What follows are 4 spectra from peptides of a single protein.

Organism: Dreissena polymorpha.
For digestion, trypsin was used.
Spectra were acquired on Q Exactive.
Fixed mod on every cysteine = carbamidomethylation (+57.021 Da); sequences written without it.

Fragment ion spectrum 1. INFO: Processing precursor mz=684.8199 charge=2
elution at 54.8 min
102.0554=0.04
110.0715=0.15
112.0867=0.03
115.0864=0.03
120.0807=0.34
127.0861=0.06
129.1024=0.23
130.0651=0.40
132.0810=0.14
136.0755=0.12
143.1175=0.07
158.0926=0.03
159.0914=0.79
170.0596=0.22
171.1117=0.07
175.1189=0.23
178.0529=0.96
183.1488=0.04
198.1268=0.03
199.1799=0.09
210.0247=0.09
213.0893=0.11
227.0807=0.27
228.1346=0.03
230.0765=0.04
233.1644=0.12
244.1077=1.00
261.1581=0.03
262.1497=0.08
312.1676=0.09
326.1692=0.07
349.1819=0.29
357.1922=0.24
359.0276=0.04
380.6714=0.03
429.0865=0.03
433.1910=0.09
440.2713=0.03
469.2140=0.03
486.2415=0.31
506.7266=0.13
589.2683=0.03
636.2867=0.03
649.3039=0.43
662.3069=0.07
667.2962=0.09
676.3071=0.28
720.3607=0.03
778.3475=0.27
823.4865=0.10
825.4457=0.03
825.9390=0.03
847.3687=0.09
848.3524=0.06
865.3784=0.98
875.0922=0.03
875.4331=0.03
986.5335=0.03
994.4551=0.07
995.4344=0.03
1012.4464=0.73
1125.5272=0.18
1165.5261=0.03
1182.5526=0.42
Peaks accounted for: y1 +R 175.1189; y2 +S 262.1497; y3 +S 349.1819; y4 +H 486.2415; y5 +Y 649.3039; y6 +E 778.3475; y7 +S 865.3784; y7++ 433.1910; y8 +F 1012.4464; y8++ 506.7266; y9 +L 1125.5272; y10 +G 1182.5526; b2 +WG 244.1077; b3 +L 357.1922; y1-NH3 158.0926; y4-NH3 469.2140; y6-H2O++ 380.6714; y7-H2O 847.3687; y7-NH3 848.3524; y10-NH3 1165.5261; precursor-NH3++ 676.3071; internal GL-CO 143.1175; internal GL 171.1117; internal LF-CO 233.1644; internal LF 261.1581; immonium E 102.0554; immonium H 110.0715; immonium R-NH3 112.0867; immonium F 120.0807; immonium Y 136.0755; immonium W 159.0914
Candidates, best first:
1. WGLFSEYHSSR (99%)

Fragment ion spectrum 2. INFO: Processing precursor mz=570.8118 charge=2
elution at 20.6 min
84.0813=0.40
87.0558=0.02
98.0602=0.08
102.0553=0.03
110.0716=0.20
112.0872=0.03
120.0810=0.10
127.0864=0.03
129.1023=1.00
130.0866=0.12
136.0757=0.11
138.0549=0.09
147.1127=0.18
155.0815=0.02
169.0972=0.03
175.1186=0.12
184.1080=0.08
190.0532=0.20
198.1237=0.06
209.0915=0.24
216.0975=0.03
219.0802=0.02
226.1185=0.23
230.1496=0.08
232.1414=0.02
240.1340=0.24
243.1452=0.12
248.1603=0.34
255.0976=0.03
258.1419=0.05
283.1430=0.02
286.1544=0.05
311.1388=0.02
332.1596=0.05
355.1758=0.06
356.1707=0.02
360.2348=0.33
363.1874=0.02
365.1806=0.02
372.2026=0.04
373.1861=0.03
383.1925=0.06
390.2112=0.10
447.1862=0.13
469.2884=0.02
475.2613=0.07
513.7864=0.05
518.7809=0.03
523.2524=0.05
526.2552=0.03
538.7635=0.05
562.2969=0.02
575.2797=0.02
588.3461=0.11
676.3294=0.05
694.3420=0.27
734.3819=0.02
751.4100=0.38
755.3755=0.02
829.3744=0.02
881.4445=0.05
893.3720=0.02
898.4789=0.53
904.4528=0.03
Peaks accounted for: y1 +R 175.1186; y2 +G 232.1414; y3 +K 360.2348; y4 +D 475.2613; y5 +L 588.3461; y6 +Y 751.4100; y7 +F 898.4789; y8++ +K 513.7864; b2 +NK 243.1452; b3 +F 390.2112; y6-NH3 734.3819; y7-NH3 881.4445; b2-NH3 226.1185; b3-H2O 372.2026; b3-NH3 373.1861; a1 87.0558; precursor-NH3++ 562.2969; immonium K-NH3 84.0813; immonium R-NH3 112.0872; immonium F 120.0810; immonium Y 136.0757
Candidates, best first:
1. NKFYLDKGR (99%)

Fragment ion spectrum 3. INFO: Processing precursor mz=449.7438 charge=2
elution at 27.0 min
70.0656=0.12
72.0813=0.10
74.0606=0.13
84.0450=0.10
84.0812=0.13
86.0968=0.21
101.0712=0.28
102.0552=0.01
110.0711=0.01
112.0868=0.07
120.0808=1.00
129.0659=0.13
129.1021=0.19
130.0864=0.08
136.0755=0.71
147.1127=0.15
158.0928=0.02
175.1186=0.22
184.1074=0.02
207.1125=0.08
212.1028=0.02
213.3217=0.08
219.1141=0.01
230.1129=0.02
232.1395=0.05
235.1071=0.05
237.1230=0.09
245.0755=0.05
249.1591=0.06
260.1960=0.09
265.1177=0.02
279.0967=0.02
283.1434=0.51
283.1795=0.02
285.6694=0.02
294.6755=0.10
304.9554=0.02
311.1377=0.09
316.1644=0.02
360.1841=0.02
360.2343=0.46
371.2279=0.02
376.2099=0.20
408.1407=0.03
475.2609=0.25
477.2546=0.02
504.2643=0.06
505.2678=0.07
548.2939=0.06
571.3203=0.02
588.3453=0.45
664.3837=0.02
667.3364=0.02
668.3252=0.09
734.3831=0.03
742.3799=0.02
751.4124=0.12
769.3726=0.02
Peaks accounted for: y1 +R 175.1186; y2 +G 232.1395; y3 +K 360.2343; y4 +D 475.2609; y5 +L 588.3453; y5++ 294.6755; y6 +Y 751.4124; y6++ 376.2099; b2 +FY 311.1377; b5 +LDK 667.3364; y1-NH3 158.0928; y5-NH3 571.3203; y5-H2O++ 285.6694; y6-NH3 734.3831; a2 283.1434; immonium K-NH3 84.0812; immonium L/I 86.0968; immonium R-NH3 112.0868; immonium F 120.0808; immonium Y 136.0755
Candidates, best first:
1. FYLDKGR (99%)

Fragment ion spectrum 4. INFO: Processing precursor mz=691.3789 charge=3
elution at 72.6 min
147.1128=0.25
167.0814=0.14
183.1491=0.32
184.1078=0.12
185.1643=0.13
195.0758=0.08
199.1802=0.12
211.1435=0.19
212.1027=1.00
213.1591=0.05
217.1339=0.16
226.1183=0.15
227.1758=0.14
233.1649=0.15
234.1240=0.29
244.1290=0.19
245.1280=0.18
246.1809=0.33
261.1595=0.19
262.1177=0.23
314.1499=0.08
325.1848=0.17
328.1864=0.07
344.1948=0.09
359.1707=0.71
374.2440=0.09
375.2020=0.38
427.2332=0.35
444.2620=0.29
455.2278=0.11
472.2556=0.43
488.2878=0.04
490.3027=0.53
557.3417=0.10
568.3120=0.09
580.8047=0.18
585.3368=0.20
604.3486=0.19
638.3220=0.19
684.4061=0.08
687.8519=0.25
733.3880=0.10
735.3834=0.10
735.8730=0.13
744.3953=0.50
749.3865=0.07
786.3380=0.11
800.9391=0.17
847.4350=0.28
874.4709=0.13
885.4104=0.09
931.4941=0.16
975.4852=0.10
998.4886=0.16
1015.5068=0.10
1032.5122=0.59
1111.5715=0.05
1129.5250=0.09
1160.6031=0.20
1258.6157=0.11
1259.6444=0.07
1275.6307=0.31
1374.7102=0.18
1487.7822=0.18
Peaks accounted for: y1 +K 147.1128; y2 +V 246.1809; y4 +PF 490.3027; y5 +N 604.3486; y6 +E 733.3880; y7 +N 847.4350; y8 +Q 975.4852; y9 +G 1032.5122; y10 +K 1160.6031; y10++ 580.8047; y11 +D 1275.6307; y11++ 638.3220; y12 +V 1374.7102; y12++ 687.8519; y13 +L 1487.7822; y13++ 744.3953; y14++ +I 800.9391; y15++ +F 874.4709; y16++ +N 931.4941; b2 +LP 211.1435; b3 +N 325.1848; b4 +F 472.2556; b5 +I 585.3368; y11-NH3 1258.6157; y13-H2O++ 735.3834; y13-NH3++ 735.8730; b4-NH3 455.2278; b5-NH3 568.3120; a2 183.1491; a4 444.2620; a5 557.3417; internal PN-CO 184.1078; internal LV-CO 185.1643; internal IL-CO 199.1802; internal PN 212.1027; internal LV 213.1591; internal PF-CO 217.1339; internal IL 227.1758; internal FI-CO 233.1649; internal NF-CO 234.1240; internal DK 244.1290; internal PF 245.1280; internal FI 261.1595; internal NF 262.1177; internal LVD 328.1864; internal PFV 344.1948; internal PNF 359.1707; internal FIL 374.2440; internal NFI 375.2020; internal NFIL 488.2878; internal PNFILV 684.4061
Candidates, best first:
1. LPNFILVDKGQNENPFVK (99%)

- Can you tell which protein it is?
  VWFA domain-containing protein (DPMN_143807, A0A9D4JKC9).

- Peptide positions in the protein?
  LPNFILVDKGQNENPFVK (93-110), WGLFSEYHSSR (152-162), NKFYLDKGR (164-172), FYLDKGR (166-172).

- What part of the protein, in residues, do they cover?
  Of the 908 residues in the protein, the peptides cover 38, or 4%.